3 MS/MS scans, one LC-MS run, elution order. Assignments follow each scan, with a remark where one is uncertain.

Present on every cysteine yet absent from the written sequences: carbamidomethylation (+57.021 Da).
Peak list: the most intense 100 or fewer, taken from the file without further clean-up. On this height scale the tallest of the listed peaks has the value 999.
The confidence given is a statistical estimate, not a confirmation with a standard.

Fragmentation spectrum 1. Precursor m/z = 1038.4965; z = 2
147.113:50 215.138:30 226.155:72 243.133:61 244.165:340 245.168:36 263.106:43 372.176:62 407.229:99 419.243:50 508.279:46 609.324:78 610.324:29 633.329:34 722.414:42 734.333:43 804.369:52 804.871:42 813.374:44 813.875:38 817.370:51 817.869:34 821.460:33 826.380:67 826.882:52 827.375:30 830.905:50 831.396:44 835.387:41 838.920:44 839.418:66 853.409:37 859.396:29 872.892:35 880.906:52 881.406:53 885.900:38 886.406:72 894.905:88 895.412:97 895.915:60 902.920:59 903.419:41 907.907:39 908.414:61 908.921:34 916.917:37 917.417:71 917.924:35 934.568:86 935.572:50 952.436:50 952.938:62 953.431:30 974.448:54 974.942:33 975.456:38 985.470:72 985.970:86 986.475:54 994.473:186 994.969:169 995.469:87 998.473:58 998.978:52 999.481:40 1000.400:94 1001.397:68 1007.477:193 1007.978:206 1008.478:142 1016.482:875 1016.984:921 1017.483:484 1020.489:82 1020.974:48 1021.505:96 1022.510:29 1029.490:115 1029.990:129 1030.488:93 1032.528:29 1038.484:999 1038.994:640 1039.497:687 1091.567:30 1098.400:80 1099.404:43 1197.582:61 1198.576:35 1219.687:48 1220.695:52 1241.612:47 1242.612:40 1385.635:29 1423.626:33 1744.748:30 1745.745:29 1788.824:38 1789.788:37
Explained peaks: 147.113 [y1], 244.165 [y2], 407.229 [y3], 508.279 [y4], 609.324 [y5], 722.414 [y6], 821.460 [y7], 934.568 [y8], 1241.612 [y11], 917.417 [y16²⁺], 243.133 [b2], 372.176 [b3], 734.333 [b6], 835.387 [b7], 226.155 [y2-H2O], 908.414 [y16-H2O²⁺], 817.370 [b7-H2O], 215.138 [a2], 1029.490 [precursor-H2O²⁺], 245.168 [y2 isotope], 610.324 [y5 isotope], 908.921 [y16-H2O²⁺ isotope], 917.924 [y16²⁺ isotope], 935.572 [y8 isotope], 1029.990 [precursor-H2O²⁺ isotope], 1030.488 [precursor-H2O²⁺ 2nd isotope], 1242.612 [y11 isotope]
Candidate sequences:
1. IEEFQSTPGDIVITTYPK and a calcium ion in place of two protons (+37.947 Da), position not fixed by the fragments, 90%

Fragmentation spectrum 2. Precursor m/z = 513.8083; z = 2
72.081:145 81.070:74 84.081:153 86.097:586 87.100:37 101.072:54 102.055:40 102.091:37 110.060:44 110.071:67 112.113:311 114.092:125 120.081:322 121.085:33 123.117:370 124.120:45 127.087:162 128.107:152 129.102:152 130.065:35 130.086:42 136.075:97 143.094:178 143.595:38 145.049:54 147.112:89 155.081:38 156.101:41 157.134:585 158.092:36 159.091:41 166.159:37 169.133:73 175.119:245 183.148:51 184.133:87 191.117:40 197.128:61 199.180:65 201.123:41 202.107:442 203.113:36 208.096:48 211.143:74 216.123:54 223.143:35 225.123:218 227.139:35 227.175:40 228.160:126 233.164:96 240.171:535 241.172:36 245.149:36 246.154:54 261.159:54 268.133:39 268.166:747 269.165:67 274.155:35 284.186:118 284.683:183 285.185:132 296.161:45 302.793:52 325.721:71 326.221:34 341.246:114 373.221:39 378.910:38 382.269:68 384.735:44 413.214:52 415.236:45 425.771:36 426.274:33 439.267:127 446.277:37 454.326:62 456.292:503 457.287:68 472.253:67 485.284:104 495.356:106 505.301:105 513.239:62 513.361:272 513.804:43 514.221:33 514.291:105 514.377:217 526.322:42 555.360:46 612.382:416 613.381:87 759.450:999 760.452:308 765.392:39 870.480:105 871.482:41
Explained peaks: 175.119 [y1], 246.154 [y2], 456.292 [y4], 555.360 [y5], 612.382 [y6], 759.450 [y7], 268.166 [b2], 415.236 [b3], 472.253 [b4], 158.092 [y1-NH3], 439.267 [y4-NH3], 870.480 [y8-NH3], 112.113 [a1], 240.171 [a2], 169.133 [int. VP-CO], 183.148 [int. PL-CO], 197.128 [int. VP], 211.143 [int. PL], 72.081 [imm. V], 86.097 [imm. L/I], 101.072 [imm. Q], 120.081 [imm. F], 87.100 [imm. L/I isotope], 121.085 [imm. F isotope], 241.172 [a2 isotope], 613.381 [y6 isotope], 760.452 [y7 isotope], 871.482 [y8-NH3 isotope]
Candidate sequences:
1. [Delta:H(2)C(2)]-IQFGVPLAR, 90%

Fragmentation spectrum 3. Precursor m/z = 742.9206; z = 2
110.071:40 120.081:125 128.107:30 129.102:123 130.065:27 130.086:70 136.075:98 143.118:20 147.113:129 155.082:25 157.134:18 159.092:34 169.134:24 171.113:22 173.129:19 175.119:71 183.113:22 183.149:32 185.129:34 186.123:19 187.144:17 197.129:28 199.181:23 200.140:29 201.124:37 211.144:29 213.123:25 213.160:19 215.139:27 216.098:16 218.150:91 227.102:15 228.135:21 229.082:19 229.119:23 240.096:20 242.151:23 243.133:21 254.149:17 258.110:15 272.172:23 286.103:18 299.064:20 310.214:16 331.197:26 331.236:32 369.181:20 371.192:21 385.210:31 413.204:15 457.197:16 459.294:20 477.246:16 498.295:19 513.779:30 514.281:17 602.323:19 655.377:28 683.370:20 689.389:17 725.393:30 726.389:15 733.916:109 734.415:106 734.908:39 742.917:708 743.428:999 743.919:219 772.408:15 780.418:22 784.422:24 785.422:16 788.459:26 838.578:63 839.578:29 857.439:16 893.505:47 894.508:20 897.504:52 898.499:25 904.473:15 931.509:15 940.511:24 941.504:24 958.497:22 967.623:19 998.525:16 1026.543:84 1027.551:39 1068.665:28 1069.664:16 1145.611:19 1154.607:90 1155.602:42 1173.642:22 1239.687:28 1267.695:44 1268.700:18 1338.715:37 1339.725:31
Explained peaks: 147.113 [y1], 218.150 [y2], 331.236 [y3], 459.294 [y4], 931.509 [y8], 1173.642 [y10], 683.370 [b5], 784.422 [b6], 897.504 [b7], 1026.543 [b8], 513.779 [b8²⁺], 1154.607 [b9], 1267.695 [b10], 1338.715 [b11], 129.102 [y1-H2O], 130.086 [y1-NH3], 200.140 [y2-H2O], 201.124 [y2-NH3], 128.107 [a1], 655.377 [a5], 1239.687 [a10], 733.916 [precursor-H2O²⁺], 742.917 [precursor²⁺], 371.192 [int. LEQ], 514.281 [b8²⁺ isotope], 734.415 [precursor-H2O²⁺ isotope], 785.422 [b6 isotope], 898.499 [b7 isotope], 1027.551 [b8 isotope], 1155.602 [b9 isotope], 1268.700 [b10 isotope], 1339.725 [b11 isotope]
Candidate sequences:
1. [Acetyl]-IRLEETLEQLAK, 75%
2. other, 25%

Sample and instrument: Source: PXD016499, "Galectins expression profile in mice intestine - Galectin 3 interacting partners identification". The sample comes from Mus musculus. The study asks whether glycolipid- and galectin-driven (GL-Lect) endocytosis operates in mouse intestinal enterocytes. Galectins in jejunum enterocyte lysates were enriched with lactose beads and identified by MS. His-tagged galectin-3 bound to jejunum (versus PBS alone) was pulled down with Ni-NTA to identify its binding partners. Digest: trypsin. The data were collected using HCD fragmentation.